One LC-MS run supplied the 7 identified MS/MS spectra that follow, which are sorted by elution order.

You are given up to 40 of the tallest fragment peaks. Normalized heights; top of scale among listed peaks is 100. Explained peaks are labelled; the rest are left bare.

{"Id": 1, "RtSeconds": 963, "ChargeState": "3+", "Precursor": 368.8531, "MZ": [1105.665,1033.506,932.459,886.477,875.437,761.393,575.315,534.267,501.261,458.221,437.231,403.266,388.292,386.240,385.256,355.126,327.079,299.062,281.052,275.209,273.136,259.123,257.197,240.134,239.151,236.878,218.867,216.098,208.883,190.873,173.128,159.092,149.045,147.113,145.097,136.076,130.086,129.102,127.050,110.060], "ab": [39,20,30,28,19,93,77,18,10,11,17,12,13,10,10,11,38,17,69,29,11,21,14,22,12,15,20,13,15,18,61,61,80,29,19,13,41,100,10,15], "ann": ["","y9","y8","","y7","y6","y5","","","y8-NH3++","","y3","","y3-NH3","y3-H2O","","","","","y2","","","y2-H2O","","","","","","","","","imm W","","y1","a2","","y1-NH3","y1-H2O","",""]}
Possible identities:
#1 ATGNWGDQKK - confident
Modifications: none
Monoisotopic mass: 1103.5360 Da
Share of listed intensity explained: 50%
Cleavages seen: 8 of 9
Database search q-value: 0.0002
Order taken from the database: G6-D7

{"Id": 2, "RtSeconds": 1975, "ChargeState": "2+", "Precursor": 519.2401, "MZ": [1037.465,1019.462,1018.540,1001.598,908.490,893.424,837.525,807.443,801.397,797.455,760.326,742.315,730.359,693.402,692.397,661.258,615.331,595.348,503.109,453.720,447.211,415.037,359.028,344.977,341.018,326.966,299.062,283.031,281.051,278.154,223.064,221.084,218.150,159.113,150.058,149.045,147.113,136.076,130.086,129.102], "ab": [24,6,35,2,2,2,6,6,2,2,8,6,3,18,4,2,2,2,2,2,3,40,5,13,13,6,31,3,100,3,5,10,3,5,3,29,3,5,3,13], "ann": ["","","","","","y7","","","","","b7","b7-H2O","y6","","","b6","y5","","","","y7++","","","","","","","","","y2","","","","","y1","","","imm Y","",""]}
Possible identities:
#1 GSYDHTVKM - fairly confident
Modifications: none
Monoisotopic mass: 1036.4648 Da
Share of listed intensity explained: 9%
Cleavages seen: 6 of 8
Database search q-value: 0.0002
Order taken from the database: G1-S2, H5-T6

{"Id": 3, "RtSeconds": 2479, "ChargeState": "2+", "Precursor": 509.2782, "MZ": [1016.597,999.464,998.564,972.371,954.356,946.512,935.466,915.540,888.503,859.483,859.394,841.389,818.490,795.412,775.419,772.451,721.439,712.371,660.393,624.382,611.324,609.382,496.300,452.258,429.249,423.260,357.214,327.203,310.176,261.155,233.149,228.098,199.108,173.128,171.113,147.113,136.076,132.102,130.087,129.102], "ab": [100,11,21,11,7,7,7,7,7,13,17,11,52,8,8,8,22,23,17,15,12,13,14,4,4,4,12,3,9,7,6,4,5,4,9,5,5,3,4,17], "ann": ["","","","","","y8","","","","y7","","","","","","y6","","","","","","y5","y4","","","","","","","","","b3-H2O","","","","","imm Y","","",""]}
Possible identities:
#1 ASSYIAHLR - fairly confident
Modifications: none
Monoisotopic mass: 1016.5403 Da
Share of listed intensity explained: 13%
Cleavages seen: 5 of 8
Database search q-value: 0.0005
Order taken from the database: A6-R9

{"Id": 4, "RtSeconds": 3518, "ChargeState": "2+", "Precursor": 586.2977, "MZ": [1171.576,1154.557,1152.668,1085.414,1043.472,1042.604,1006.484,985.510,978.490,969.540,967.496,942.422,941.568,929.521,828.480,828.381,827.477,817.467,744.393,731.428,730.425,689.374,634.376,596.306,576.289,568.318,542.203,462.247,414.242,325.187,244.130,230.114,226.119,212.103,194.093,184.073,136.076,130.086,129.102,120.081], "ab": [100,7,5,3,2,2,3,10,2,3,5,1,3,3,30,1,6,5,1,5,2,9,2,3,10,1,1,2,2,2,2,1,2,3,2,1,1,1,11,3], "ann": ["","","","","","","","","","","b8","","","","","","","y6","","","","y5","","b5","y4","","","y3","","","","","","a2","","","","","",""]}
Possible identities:
#1 (-17.03)-QQDKLNTRW - fairly confident
Modifications: cyclisation to pyroglutamate on the N-terminus
Monoisotopic mass: 1170.5782 Da
Share of listed intensity explained: 14%
Cleavages seen: 5 of 8
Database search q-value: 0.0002
Order taken from the database: Q1-D3, T7-R8

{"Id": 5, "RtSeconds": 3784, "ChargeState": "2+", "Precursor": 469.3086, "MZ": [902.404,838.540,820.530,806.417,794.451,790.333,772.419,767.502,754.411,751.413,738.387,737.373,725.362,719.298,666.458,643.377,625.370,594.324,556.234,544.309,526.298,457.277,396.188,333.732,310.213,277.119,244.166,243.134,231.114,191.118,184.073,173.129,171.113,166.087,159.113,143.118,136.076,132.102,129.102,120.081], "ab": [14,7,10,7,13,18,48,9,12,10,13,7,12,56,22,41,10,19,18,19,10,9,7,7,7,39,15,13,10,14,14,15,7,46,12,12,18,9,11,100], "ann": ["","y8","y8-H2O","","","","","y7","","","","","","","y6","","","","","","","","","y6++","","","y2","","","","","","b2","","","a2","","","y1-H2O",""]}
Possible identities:
#1 VATPVLIPK - fairly confident
Modifications: none
Monoisotopic mass: 936.6008 Da
Share of listed intensity explained: 13%
Cleavages seen: 4 of 8
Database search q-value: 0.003
Order taken from the database: P4-I7, P8-K9

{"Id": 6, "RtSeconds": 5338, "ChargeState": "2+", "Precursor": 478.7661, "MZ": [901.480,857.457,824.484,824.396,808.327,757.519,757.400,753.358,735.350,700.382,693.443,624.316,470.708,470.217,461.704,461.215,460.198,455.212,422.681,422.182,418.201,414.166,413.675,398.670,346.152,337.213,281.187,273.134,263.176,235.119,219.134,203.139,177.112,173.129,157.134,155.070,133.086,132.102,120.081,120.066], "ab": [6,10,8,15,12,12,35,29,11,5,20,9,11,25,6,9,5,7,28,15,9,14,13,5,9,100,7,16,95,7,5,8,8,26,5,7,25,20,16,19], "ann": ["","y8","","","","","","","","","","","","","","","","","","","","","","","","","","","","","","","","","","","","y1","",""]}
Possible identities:
#1 VSLGHISML - fairly confident
Modifications: none
Monoisotopic mass: 955.5161 Da
Share of listed intensity explained: 4%
Cleavages seen: 2 of 8
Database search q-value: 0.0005
Order taken from the database: S2-M8

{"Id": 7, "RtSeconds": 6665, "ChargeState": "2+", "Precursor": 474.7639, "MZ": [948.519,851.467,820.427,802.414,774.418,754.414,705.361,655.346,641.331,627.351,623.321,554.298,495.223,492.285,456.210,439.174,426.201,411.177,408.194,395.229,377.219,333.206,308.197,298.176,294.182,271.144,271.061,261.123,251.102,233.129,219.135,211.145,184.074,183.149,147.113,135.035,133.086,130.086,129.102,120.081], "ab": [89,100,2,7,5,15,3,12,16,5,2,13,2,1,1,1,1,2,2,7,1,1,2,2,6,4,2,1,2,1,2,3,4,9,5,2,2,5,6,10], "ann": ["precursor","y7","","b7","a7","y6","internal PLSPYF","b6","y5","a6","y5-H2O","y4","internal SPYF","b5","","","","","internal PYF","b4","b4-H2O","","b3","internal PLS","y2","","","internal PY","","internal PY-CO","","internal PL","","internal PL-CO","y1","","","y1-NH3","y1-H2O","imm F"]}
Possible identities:
#1 PPLSPYFK - confident
Modifications: none
Monoisotopic mass: 947.5117 Da
Share of listed intensity explained: 92%
Cleavages seen: 7 of 7
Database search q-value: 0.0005
Order taken from the database: none

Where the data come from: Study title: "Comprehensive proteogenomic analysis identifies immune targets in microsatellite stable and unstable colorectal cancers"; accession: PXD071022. The sample material stems from Homo sapiens. The sample: material: primary tumor tissue (colon); clinical group: gastrointestinal stromal tumor; extract: HLA class I peptides (W6/32 immunoprecipitation). The peptides went into the measurement without being digested by a protease. The experiment used Orbitrap Ascend as its mass spectrometer.